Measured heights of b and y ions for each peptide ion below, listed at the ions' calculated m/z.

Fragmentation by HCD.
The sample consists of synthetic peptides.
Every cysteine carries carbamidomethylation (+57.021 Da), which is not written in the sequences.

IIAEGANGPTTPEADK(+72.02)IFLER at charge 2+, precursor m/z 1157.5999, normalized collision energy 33
175.119 43 y1
227.175 34 b2
298.213 15 b3
304.162 8 y2
417.246 15 y3
564.314 29 y4
677.398 11 y5
877.514 26 y6
1063.578 14 y8
1192.621 11 y9
1289.674 100 y10
1390.721 16 y11
1588.822 29 y13
1645.843 15 y14

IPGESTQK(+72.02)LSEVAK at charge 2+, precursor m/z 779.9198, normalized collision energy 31
147.113 36 y1
211.144 9 b2
218.150 24 y2
268.166 1 b3
317.218 3 y3
397.208 8 b4
446.261 11 y4
533.293 18 y5
557.293 3 b10 2+
646.377 4 y6
671.348 8 b12 2+
723.378 100 y13 2+
846.493 4 y7
913.463 15 b8
1026.547 9 b9
1075.599 5 y9
1162.631 20 y10
1242.621 1 b11
1291.674 4 y11
1348.695 37 y12
1445.748 5 y13

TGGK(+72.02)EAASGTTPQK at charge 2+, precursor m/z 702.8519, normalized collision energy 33
147.113 7 y1
159.076 11 b2
216.098 5 b3
275.171 5 y2
372.224 100 y3
416.214 27 b4
473.272 14 y4
545.257 13 b5
574.320 4 y5
595.307 5 y11 2+
616.294 8 b6
631.341 22 y6
687.331 4 b7
718.373 47 y7
774.363 2 b8
789.410 53 y8
831.384 1 b9
860.447 75 y9
932.432 2 b10
989.490 68 y10
1033.480 2 b11
1189.606 3 y11
1246.627 5 y12

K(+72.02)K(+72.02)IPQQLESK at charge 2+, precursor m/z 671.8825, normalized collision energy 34
147.113 5 y1
234.145 11 y2
363.187 4 y3
401.239 64 b2
415.224 2 y7 2+
434.250 1 b6 2+
476.271 7 y4
490.792 1 b7 2+
514.324 32 b3
604.330 7 y5
732.389 4 y6
739.435 2 b5
829.441 100 y7
867.493 3 b6
942.525 36 y8
980.578 1 b7
1142.642 5 y9

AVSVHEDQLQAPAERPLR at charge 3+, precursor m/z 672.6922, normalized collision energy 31
171.113 32 b2
175.119 28 y1
258.145 39 b3
271.182 1 y4 2+
288.203 2 y2
312.161 3 b6 2+
357.213 3 b4
371.222 4 y6 2+
419.748 1 y7 2+
433.704 2 b8 2+
455.267 15 y8 2+
490.246 2 b9 2+
494.272 8 b5
519.296 4 y9 2+
541.357 4 y4
575.838 11 y10 2+
589.794 3 b11 2+
623.315 6 b6
639.867 32 y11 2+
697.381 24 y12 2+
738.342 3 b7
761.902 70 y13 2+
830.432 100 y14 2+
838.489 8 y7
866.400 7 b8
879.966 6 y15 2+
909.526 1 y8
921.479 2 b17 2+
923.482 46 y16 2+
973.016 2 y17 2+
979.484 2 b9
1037.585 4 y9
1107.543 1 b10
1178.580 1 b11
1275.633 1 b12
1475.713 1 b14